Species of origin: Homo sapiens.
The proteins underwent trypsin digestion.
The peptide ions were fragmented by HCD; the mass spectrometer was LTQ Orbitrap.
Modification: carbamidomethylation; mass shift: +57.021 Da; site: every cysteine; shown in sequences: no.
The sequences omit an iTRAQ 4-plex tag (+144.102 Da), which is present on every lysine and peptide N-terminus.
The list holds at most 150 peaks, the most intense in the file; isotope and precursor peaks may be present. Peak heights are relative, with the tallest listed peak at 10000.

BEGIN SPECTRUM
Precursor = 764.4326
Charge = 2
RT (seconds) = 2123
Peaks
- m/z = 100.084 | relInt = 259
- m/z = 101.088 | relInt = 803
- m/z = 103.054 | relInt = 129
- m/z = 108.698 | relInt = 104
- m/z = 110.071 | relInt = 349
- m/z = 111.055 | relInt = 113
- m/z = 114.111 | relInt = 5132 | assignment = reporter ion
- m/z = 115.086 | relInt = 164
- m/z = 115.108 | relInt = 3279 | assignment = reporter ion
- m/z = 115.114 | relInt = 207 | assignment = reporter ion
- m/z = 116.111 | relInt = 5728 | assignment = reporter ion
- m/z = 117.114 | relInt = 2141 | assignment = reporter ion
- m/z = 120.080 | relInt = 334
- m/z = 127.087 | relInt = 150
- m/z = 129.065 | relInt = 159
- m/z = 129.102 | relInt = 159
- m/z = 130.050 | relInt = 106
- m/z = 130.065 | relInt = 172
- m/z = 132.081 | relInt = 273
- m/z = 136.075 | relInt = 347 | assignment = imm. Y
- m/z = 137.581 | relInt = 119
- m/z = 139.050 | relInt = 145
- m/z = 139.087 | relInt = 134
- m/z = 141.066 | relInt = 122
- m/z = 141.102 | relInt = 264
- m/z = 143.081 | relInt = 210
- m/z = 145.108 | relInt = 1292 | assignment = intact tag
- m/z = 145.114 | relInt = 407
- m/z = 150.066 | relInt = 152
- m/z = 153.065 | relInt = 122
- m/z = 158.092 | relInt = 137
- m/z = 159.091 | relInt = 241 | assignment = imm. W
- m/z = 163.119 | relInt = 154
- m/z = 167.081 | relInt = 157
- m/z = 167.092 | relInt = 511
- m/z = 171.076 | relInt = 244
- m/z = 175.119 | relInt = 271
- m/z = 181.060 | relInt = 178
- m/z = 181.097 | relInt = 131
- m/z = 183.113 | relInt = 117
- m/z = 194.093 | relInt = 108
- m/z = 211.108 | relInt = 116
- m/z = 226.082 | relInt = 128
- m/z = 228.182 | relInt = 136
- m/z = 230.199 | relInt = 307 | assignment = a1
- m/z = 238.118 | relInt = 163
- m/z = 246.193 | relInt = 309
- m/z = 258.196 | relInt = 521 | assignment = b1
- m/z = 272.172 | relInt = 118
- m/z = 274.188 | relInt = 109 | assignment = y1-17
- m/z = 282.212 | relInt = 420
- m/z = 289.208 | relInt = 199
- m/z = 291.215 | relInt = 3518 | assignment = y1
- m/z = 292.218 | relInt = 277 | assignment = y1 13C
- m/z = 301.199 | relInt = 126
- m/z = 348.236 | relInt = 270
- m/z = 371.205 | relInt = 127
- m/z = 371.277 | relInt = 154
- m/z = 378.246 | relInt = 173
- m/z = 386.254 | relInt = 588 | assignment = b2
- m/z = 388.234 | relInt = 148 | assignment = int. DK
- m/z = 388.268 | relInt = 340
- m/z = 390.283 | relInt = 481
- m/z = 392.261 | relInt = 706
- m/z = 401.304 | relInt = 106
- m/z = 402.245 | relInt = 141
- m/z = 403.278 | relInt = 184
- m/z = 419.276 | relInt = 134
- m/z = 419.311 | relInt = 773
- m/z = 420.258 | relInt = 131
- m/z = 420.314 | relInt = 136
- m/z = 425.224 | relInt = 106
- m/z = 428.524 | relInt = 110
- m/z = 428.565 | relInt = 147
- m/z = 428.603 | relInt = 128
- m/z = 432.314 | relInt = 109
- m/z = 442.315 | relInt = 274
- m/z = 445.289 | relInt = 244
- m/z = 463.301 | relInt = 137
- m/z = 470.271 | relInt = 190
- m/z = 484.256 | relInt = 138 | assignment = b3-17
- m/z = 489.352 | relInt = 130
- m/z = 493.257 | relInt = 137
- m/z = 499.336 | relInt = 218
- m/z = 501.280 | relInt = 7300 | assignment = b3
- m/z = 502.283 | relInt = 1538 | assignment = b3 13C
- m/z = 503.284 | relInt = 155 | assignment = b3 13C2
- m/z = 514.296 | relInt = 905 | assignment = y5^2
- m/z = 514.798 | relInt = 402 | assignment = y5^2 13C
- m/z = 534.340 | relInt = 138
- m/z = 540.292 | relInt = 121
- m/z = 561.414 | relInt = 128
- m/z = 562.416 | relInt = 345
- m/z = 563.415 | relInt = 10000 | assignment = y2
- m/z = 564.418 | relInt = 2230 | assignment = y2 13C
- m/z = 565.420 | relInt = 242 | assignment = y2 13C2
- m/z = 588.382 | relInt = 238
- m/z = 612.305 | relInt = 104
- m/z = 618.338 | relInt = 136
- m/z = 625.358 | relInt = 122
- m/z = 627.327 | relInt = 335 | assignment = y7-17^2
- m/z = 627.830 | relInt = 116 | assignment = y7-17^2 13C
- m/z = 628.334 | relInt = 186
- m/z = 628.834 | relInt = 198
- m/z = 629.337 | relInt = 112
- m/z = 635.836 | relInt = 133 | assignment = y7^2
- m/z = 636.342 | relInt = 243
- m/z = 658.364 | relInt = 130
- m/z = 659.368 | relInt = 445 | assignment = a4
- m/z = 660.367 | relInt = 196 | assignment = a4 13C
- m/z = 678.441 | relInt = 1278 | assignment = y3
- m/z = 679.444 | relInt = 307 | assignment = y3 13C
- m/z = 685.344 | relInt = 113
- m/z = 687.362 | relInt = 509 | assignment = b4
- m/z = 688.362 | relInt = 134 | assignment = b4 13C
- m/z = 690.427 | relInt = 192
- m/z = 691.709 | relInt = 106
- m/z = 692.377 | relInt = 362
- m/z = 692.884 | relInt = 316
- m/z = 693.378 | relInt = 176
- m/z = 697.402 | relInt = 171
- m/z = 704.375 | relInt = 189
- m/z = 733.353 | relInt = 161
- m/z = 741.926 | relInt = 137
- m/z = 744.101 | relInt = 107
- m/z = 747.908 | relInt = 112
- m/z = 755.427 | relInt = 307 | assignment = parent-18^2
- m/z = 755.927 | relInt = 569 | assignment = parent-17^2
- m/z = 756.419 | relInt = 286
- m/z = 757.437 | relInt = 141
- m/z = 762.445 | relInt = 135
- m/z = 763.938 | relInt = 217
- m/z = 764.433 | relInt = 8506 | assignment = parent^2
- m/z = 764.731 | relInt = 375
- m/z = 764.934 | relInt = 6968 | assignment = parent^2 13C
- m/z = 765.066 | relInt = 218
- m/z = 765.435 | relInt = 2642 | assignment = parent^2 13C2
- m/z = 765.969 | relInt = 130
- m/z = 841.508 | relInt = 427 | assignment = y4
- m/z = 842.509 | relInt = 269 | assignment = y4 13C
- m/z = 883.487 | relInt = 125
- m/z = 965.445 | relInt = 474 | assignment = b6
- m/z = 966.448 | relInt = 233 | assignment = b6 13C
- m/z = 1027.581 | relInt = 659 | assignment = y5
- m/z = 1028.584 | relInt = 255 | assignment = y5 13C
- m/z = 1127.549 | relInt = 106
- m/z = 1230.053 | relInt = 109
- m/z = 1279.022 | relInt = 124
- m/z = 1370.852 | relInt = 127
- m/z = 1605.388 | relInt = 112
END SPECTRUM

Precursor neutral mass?
Multiplying (m/z − 1.00728) by 2 gives a neutral mass of 1526.851 Da.

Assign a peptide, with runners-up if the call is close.
IQDWYDKK - high

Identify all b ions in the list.
b1, b2, b3, b4 and b6.

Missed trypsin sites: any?
Yes: after K7 (1 in all).